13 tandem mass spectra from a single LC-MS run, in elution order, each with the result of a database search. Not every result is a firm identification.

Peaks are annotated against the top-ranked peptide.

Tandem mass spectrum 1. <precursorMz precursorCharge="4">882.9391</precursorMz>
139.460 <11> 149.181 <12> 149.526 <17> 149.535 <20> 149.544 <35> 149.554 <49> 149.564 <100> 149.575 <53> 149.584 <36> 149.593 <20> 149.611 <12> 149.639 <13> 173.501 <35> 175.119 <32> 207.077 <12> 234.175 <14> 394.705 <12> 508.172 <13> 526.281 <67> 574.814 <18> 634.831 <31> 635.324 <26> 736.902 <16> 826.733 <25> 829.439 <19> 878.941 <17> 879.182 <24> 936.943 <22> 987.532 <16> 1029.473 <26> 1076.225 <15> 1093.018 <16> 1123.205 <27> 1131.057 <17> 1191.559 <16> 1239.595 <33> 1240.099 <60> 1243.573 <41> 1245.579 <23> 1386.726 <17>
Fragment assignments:
* 175.119 = y1
* 634.831 = y12 2+
* 1093.018 = y21 2+
* 1239.595 = y24 2+
* 826.733 = y24 3+
* 526.281 = b6 2+
* 574.814 = b7 2+
* 736.902 = b10 2+
* 1131.057 = b18 2+
* 1243.573 = b20-NH3 2+
* 1240.099 = y24 2+ isotope
Best hit: [TMTpro]-RPQYSN[Deamidated]PPVQGEVMEGADNQGAGEQGRPVR
Estimated probability: 0.40
Runners-up: [TMTpro]-RPQ[Deamidated]YSNPPVQGEVMEGADNQGAGEQGRPVR 0.15

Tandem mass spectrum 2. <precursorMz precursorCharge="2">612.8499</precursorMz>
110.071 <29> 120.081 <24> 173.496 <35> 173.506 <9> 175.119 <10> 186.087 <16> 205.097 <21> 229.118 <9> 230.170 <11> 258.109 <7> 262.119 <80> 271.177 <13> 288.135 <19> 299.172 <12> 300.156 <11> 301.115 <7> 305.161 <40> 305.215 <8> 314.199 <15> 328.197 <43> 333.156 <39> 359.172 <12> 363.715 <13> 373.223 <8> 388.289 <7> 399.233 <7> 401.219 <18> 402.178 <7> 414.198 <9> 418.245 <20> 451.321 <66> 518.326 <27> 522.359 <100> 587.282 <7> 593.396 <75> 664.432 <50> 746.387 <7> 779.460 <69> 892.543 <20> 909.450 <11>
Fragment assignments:
* 451.321 = y1
* 522.359 = y2
* 593.396 = y3
* 664.432 = y4
* 779.460 = y5
* 892.543 = y6
* 205.097 = b2
* 262.119 = b3
* 333.156 = b4
* 305.161 = a4
* 186.087 = int GGA
* 229.118 = int LD
* 258.109 = int DAA
* 299.172 = int GGAL
* 300.156 = int ALD
* 120.081 = imm(F)
* 305.215 = cleaved tag
Best hit: FGGALDAAAK[TMTpro]
Estimated probability: 0.99
Runners-up: none close

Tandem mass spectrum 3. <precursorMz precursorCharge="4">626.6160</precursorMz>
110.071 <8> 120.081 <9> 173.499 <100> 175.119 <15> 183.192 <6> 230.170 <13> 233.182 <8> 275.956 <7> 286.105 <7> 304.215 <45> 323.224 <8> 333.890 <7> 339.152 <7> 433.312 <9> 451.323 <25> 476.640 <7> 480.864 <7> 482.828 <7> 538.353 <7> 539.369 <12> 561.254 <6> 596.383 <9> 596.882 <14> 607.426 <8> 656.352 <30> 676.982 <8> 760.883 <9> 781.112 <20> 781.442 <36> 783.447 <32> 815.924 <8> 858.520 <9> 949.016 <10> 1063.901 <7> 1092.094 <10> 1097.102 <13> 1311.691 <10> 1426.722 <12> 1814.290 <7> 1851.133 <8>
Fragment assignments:
* 175.119 = y1
* 607.426 = y2
* 304.215 = y2 2+
* 1311.691 = y8
* 656.352 = y8 2+
* 1426.722 = y9
* 482.828 = b4 2+
* 539.369 = b5 2+
* 596.882 = b6 2+
* 949.016 = b12 2+
Best hit: [TMTpro]-K[TMTpro]GVAIN[Deamidated]MVTEEDK[TMTpro]R
Estimated probability: 0.80
Runners-up: none close

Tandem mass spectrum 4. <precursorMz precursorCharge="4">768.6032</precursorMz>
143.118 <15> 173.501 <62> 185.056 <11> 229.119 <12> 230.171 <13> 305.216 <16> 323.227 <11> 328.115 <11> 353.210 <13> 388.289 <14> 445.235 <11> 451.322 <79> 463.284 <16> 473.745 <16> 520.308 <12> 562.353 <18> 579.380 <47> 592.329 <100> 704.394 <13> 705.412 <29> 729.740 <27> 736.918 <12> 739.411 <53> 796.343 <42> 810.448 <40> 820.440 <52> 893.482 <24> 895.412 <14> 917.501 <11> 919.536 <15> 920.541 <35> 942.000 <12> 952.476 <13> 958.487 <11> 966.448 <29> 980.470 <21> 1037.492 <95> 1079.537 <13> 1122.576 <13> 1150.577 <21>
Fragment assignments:
* 451.322 = y1
* 579.380 = y2
* 739.411 = y3
* 810.448 = y4
* 463.284 = b2
* 592.329 = b3
* 705.412 = b4
* 820.440 = b5
* 980.470 = b6
* 1037.492 = b7
* 1150.577 = b8
* 562.353 = y2-NH3
* 893.482 = y5-CH4SO
* 952.476 = a6
* 1122.576 = a8
* 229.119 = int LD
* 305.216 = cleaved tag
Best hit: [TMTpro]-GTELDC[Carbamidomethyl]GIETDSGTDEEM[Oxidation]AC[Carbamidomethyl]QK[TMTpro] selected as M+1
Estimated probability: 0.99
Runners-up: none close

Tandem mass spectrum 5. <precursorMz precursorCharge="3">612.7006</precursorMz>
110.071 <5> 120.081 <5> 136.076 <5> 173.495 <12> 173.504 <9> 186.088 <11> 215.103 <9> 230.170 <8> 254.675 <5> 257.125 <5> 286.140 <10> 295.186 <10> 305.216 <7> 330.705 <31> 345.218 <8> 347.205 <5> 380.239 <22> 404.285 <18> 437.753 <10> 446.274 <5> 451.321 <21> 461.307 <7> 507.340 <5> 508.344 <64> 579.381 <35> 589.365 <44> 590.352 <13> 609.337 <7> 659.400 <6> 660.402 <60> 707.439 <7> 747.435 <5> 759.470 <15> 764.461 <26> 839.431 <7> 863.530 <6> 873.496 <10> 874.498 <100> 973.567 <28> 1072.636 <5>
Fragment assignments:
* 451.321 = y1
* 508.344 = y2
* 254.675 = y2 2+
* 579.381 = y3
* 707.439 = y4
* 764.461 = y5
* 863.530 = y6
* 404.285 = b1
* 461.307 = b2
* 589.365 = b3
* 660.402 = b4
* 759.470 = b5
* 874.498 = b6
* 973.567 = b7
* 1072.636 = b8
* 747.435 = y5-NH3
* 186.088 = int GQ
* 215.103 = int VD
* 257.125 = int GQA
* 286.140 = int AVD
* 305.216 = cleaved tag
Best hit: [TMTpro]-VGQAVDVVGQAGK[TMTpro]
Estimated probability: 0.99
Runners-up: none close

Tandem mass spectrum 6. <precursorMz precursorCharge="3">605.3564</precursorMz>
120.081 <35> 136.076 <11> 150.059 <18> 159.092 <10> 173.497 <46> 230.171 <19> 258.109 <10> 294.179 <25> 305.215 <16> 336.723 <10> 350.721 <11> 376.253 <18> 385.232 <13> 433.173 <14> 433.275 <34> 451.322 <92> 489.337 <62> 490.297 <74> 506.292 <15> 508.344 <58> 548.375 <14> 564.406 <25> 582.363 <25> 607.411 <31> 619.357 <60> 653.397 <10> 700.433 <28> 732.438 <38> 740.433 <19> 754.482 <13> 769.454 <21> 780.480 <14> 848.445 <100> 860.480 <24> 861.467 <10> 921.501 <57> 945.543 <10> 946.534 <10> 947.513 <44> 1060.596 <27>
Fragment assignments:
* 451.322 = y1
* 582.363 = y2
* 653.397 = y3
* 740.433 = y4
* 490.297 = b2
* 700.433 = b4
* 305.215 = cleaved tag
Best hit: [TMTpro]-GQPLC[Carbamidomethyl]VLSAMK[TMTpro] selected as M+2
Estimated probability: 0.95
Runners-up: none close

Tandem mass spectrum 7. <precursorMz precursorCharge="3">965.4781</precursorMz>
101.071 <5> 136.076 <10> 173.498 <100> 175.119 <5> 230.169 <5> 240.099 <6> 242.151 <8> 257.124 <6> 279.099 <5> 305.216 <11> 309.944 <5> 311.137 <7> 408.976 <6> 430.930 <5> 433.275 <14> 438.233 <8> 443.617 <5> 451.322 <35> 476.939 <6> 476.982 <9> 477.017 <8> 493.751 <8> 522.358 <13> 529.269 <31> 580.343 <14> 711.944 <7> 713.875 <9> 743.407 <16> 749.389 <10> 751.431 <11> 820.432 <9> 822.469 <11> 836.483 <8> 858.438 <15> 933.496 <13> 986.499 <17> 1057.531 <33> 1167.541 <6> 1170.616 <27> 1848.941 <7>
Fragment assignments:
* 451.322 = y1
* 522.358 = y2
* 751.431 = y4
* 822.469 = y5
* 1167.541 = y8
* 433.275 = b1
* 580.343 = b2
* 743.407 = b3
* 858.438 = b4
* 986.499 = b5
* 1057.531 = b6
* 1170.616 = b7
* 242.151 = int LQ
* 257.124 = int QQ
* 279.099 = int YD
* 101.071 = imm(Q)
* 136.076 = imm(Y)
* 305.216 = cleaved tag
Best hit: [TMTpro]-QFYDQALQQAVMDDDANN[Deamidated]AK[TMTpro]
Estimated probability: 0.70
Runners-up: [TMTpro]-QFYDQALQQAVMDDDAN[Deamidated]NAK[TMTpro] 0.30

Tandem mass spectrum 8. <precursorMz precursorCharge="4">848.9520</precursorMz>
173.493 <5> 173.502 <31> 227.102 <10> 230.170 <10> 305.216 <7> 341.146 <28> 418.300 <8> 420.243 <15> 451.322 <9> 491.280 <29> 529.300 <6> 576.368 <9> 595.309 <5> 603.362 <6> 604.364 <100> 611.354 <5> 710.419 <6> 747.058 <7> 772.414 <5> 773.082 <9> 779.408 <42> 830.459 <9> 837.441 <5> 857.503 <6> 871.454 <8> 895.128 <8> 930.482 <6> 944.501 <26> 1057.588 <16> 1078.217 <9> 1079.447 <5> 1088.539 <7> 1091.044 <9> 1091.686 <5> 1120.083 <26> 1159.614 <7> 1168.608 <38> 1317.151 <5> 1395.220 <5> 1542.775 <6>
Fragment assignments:
* 451.322 = y1
* 611.354 = y2
* 710.419 = y3
* 871.454 = y9 2+
* 1120.083 = y14 2+
* 747.058 = y14 3+
* 1168.608 = y15 2+
* 779.408 = y15 3+
* 1395.220 = y19 2+
* 930.482 = y19 3+
* 420.243 = b1
* 491.280 = b2
* 604.364 = b3
* 830.459 = b5
* 944.501 = b6
* 1057.588 = b7
* 1159.614 = y15-H2O 2+
* 576.368 = a3
* 227.102 = int PE
* 341.146 = int PEN
* 595.309 = int PPLTAD
* 305.216 = cleaved tag
Best hit: [TMTpro]-DAIPENLPPLTADFAEDK[TMTpro]DVC[Carbamidomethyl]K[TMTpro], carrying a sodium ion in place of a proton (+21.982 Da) at an undetermined site
Estimated probability: 0.90
Runners-up: none close

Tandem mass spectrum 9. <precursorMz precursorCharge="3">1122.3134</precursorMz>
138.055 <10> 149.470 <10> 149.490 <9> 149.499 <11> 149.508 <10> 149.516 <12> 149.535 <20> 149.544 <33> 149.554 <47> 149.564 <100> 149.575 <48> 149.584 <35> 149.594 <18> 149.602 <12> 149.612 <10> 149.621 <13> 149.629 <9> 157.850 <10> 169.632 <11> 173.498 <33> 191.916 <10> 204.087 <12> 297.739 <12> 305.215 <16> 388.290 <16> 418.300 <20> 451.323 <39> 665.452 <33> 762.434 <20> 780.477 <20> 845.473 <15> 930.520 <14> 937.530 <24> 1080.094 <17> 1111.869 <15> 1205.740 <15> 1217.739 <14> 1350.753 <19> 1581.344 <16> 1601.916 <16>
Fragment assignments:
* 451.323 = y1
* 665.452 = y3
* 780.477 = y4
* 1205.740 = y8
* 418.300 = b1
* 762.434 = b4
* 930.520 = b6
* 937.530 = b12 2+
* 1080.094 = b15 2+
* 845.473 = int PEK[TMTpro]GE
* 305.215 = cleaved tag
Best hit: [TMTpro]-LQESPAPEK[TMTpro]GEVLGDALQLDTLK[TMTpro] selected as M+1
Estimated probability: 0.90
Runners-up: none close

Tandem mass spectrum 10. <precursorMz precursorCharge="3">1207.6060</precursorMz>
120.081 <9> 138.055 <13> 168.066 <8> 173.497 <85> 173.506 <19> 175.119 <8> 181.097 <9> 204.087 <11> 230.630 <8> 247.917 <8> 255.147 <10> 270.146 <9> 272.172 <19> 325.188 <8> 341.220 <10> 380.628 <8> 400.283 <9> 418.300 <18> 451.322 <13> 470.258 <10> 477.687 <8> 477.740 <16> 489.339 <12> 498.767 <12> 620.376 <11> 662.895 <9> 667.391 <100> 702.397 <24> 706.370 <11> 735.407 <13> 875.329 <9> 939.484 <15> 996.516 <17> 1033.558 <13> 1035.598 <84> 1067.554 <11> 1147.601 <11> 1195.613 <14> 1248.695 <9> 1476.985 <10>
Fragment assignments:
* 175.119 = y1
* 272.172 = y2
* 667.391 = y6
* 1035.598 = y10
* 418.300 = b1
* 489.339 = b2
* 620.376 = b3
* 735.407 = b4
* 996.516 = b7
* 1067.554 = b8
* 1195.613 = b10
* 255.147 = y2-NH3
* 270.146 = int PTA
* 325.188 = int PNL
* 120.081 = imm(F)
Best hit: [TMTpro]-LAMDFGGAGAAQQGLTDSC[Carbamidomethyl]QSGGVPTAVPNLAPR selected as M+2
Estimated probability: 0.85
Runners-up: none close

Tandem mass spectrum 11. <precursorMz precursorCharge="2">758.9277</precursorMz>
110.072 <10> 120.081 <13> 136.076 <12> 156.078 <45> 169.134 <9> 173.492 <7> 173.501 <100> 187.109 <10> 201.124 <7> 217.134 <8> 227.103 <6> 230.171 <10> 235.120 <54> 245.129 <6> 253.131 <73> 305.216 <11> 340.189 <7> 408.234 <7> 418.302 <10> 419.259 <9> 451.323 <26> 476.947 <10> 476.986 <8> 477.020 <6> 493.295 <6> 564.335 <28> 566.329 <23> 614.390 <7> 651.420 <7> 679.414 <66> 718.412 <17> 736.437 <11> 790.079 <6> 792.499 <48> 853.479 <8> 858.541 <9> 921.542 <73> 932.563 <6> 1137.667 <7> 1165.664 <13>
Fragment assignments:
* 156.078 = y1
* 253.131 = y2
* 419.259 = b1
* 566.329 = b2
* 679.414 = b3
* 792.499 = b4
* 921.542 = b5
* 1165.664 = b7
* 235.120 = y2-H2O
* 651.420 = a3
* 1137.667 = a7
* 217.134 = int PF-CO
* 227.103 = int EP
* 245.129 = int PF
* 340.189 = int IEP
* 110.072 = imm(H)
* 120.081 = imm(F)
* 305.216 = cleaved tag
Best hit: [TMTpro]-NFLIEPFVPH
Estimated probability: 0.99
Runners-up: none close

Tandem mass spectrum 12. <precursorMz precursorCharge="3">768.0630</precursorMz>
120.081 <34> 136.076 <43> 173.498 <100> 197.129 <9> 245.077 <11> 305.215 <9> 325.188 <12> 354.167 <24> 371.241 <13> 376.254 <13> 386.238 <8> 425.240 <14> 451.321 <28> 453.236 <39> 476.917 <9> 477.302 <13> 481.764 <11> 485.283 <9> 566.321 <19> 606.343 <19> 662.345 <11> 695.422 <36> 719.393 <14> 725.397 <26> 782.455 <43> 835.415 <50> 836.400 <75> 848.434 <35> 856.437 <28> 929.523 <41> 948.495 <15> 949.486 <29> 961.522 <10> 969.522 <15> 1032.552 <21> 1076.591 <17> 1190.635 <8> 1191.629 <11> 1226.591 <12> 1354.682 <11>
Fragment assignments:
* 371.241 = y3
* 485.283 = y4
* 695.422 = y6
* 782.455 = y7
* 929.523 = y8
* 1076.591 = y9
* 1191.629 = y10
* 1354.682 = y11
* 376.254 = b1
* 477.302 = b2
* 606.343 = b3
* 835.415 = b5
* 948.495 = b6
* 1226.591 = b8
* 197.129 = int PV
* 325.188 = int PLN
* 120.081 = imm(F)
* 136.076 = imm(Y)
* 305.215 = cleaved tag
Best hit: [TMTpro]-ATENDIYN[Deamidated]FFSPLNPVR
Estimated probability: 0.80
Runners-up: [TMTpro]-ATEN[Deamidated]DIYNFFSPLNPVR 0.15

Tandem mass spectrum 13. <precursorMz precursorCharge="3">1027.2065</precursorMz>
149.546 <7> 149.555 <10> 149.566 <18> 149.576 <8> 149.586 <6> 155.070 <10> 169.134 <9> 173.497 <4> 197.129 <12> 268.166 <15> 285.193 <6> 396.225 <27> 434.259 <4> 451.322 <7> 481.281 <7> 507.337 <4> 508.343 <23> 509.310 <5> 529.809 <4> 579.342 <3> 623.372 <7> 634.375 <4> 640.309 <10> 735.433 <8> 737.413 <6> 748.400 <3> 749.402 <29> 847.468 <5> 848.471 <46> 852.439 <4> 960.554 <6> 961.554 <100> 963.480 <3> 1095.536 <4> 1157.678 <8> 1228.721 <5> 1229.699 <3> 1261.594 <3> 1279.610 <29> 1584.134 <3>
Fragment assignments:
* 451.322 = y1
* 508.343 = y2
* 623.372 = y3
* 737.413 = y4
* 852.439 = y5
* 1095.536 = y7
* 1279.610 = y9
* 640.309 = y9 2+
* 434.259 = b1
* 634.375 = b3
* 749.402 = b4
* 848.471 = b5
* 961.554 = b6
* 1157.678 = b8
* 1228.721 = b9
* 963.480 = y6-NH3
* 1261.594 = y9-H2O
* 169.134 = int PV-CO
* 197.129 = int PV
* 268.166 = int PVA
* 396.225 = int PVAQ
* 509.310 = int PVAQL
Best hit: [TMTpro]-ESLDVIPVAQLLSMPSDQDNN[Deamidated]GK[TMTpro]
Estimated probability: 0.99
Runners-up: none close

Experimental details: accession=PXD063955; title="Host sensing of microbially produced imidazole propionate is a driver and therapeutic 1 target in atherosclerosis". The sample was obtained from Mus musculus. Protease used: trypsin. Tandem mass spectra were obtained on Orbitrap Fusion by means of HCD fragmentation.